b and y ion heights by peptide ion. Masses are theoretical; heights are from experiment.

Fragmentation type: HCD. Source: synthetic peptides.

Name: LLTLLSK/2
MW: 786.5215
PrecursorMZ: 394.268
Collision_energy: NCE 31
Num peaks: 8
147.1128 12 y_1
227.1754 22 b_2
234.1448 48 y_2
328.2231 16 b_3
347.2289 35 y_3
460.3130 15 y_4
561.3607 100 y_5
674.4447 41 y_6

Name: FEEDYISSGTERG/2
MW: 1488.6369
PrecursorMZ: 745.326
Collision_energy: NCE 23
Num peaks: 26
232.1404 3 y_2
277.1183 45 b_2
361.1830 2 y_3
403.7038 1 y_8++
406.1609 13 b_3
462.2307 3 y_4
485.2354 1 y_9++
519.2521 16 y_5
521.1878 17 b_4
542.7489 1 y_10++
606.2842 25 y_6
671.7915 1 y_12++
684.2512 19 b_5
693.3162 100 y_7
707.8097 2 b_12++
797.3352 11 b_6
806.4003 44 y_8
884.3672 2 b_7
969.4636 16 y_9
971.3993 1 b_8
1028.4208 1 b_9
1084.4906 16 y_10
1129.4684 1 b_10
1213.5331 25 y_11
1258.5110 1 b_11
1342.5757 2 y_12

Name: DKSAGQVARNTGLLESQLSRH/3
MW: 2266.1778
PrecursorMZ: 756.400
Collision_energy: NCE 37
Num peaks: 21
156.0768 100 y_1
244.1292 24 b_2
331.1612 10 b_3
399.2099 7 y_3
402.1983 4 b_4
485.2592 3 y_8++
512.2939 9 y_4
593.3022 4 b_12++
640.3525 6 y_5
649.8442 6 b_13++
727.3846 28 y_6
791.4265 15 y_14++
840.9606 12 y_15++
856.4272 24 y_7
904.9899 7 y_16++
933.5007 38 y_17++
934.9949 14 b_18++
969.0192 36 y_18++
969.5112 44 y_8
1012.5352 87 y_19++
1139.6167 7 y_10

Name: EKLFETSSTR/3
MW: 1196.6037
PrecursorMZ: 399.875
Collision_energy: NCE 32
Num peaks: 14
175.1190 41 y_1
182.1030 1 y_3++
225.6190 2 y_4++
258.1448 5 b_2
276.1666 22 y_2
363.1987 73 y_3
371.2289 7 b_3
450.2307 100 y_4
518.2973 6 b_4
534.7878 1 y_9++
551.2784 47 y_5
647.3399 2 b_5
680.3210 4 y_6
827.3893 1 y_7

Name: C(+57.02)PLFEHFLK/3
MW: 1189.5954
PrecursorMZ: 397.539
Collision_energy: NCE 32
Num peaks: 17
147.1128 100 y_1
258.0907 10 b_2
260.1969 43 y_2
272.6657 24 y_4++
371.1747 53 b_3
392.6760 17 b_6++
407.2653 69 y_3
410.7213 48 y_6++
467.2633 27 y_7++
515.7897 19 y_8++
518.2432 13 b_4
544.3242 66 y_4
647.2858 18 b_5
673.3668 61 y_5
784.3447 16 b_6
820.4352 99 y_6
933.5193 39 y_7

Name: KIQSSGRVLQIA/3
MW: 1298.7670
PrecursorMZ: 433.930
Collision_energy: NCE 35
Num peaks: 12
203.1390 20 y_2
242.1863 13 b_2
370.2449 7 b_3
379.2194 16 b_7++
428.7536 20 b_8++
457.2769 3 b_4
485.2956 63 b_9++
544.3090 2 b_5
549.3250 100 b_10++
605.8669 5 b_11++
757.4315 1 b_7
1097.6426 6 b_10

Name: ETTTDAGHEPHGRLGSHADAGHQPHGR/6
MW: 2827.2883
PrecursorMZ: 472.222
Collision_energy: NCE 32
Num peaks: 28
231.0975 3 b_2
232.1404 8 y_2
233.6297 18 y_4++
244.4614 1 y_6+++
287.1476 1 y_8+++
297.6590 2 y_5++
349.1689 5 y_10+++
366.1884 6 y_6++
369.1993 11 y_3
394.6992 4 y_7++
394.8552 1 y_11+++
423.8659 4 y_12+++
430.2177 18 y_8++
466.2521 100 y_4
480.5677 1 y_14+++
487.7312 14 y_9++
520.5781 2 b_15+++
523.2498 12 y_10++
551.6086 6 y_16+++
591.7792 2 y_11++
594.3107 10 y_5
597.2949 6 y_17+++
629.6458 23 y_18+++
635.2952 5 y_12++
672.6600 6 y_19+++
718.3463 2 y_20+++
737.3535 2 y_21+++
788.3911 2 y_7

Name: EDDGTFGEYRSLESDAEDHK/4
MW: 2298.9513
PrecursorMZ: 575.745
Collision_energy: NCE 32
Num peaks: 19
147.1128 15 y_1
245.0768 9 b_2
284.1717 56 y_2
300.1428 19 y_5++
357.6563 6 y_6++
399.1987 15 y_3
401.1723 17 y_7++
518.1729 3 b_5
528.2413 20 y_4
545.9130 22 y_14+++
594.9359 31 y_15+++
599.2784 41 y_5
643.8022 4 y_11++
714.3053 20 y_6
789.8552 25 y_13++
801.3373 32 y_7
818.3659 100 y_14++
891.9001 33 y_15++
930.3799 9 y_8

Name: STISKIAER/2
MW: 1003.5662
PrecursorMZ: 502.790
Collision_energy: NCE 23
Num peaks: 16
175.1190 28 y_1
189.0870 28 b_2
302.1711 7 b_3
304.1616 7 y_2
352.2085 17 y_6++
375.1987 24 y_3
389.2031 24 b_4
408.7505 100 y_7++
415.7346 7 b_8++
459.2744 13 y_8++
488.2827 60 y_4
616.3777 20 y_5
630.3821 11 b_6
703.4097 73 y_6
816.4938 25 y_7
830.4618 14 b_8

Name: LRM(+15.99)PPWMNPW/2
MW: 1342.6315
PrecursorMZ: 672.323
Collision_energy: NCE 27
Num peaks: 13
205.0972 11 y_1
270.1924 4 b_2
302.1499 100 y_2
416.1928 9 y_3
417.2278 4 b_3
464.7302 2 b_7++
521.7517 9 b_8++
570.2781 8 b_9++
797.4127 8 b_6
927.4182 4 y_7
928.4532 24 b_7
1042.4961 73 b_8
1139.5488 3 b_9

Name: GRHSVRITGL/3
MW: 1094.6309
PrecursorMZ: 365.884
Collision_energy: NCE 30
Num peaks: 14
132.1019 100 y_1
176.0980 11 b_3++
189.1234 14 y_2
214.1299 13 b_2
219.6140 6 b_4++
347.1988 58 b_6++
351.1888 7 b_3
403.2551 7 y_4
454.2647 22 b_8++
482.7754 81 b_9++
537.2892 7 b_5
559.3562 10 y_5
658.4246 4 y_6
745.4567 11 y_7

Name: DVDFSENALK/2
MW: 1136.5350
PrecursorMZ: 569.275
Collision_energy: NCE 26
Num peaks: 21
147.1128 6 y_1
215.1026 60 b_2
260.1969 4 y_2
330.1296 40 b_3
331.1794 1 y_6++
331.2340 3 y_3
404.7136 2 y_7++
445.2769 5 y_4
462.2271 2 y_8++
477.1980 3 b_4
511.7613 1 y_9++
564.2300 1 b_5
574.3195 9 y_5
661.3515 41 y_6
693.2726 1 b_6
807.3156 1 b_7
808.4199 29 y_7
878.3527 1 b_8
923.4469 100 y_8
991.4367 1 b_9
1022.5153 1 y_9

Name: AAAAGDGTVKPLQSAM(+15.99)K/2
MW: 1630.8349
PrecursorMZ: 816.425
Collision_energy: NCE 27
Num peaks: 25
143.0815 20 b_2
147.1128 15 y_1
214.1186 55 b_3
285.1557 25 b_4
294.1482 24 y_2
342.1772 14 b_5
452.2173 29 y_4
457.2041 32 b_6
580.2759 15 y_5
588.3263 57 y_11++
615.2733 21 b_8
645.8397 17 y_12++
674.3505 41 y_13++
709.8690 70 y_14++
714.3417 23 b_9
745.3876 60 y_15++
780.9061 13 y_16++
790.4128 100 y_7
842.4366 12 b_10
918.5077 50 y_8
1017.5761 22 y_9
1175.6453 39 y_11
1290.6722 13 y_12
1338.7012 15 b_15
1347.6937 36 y_13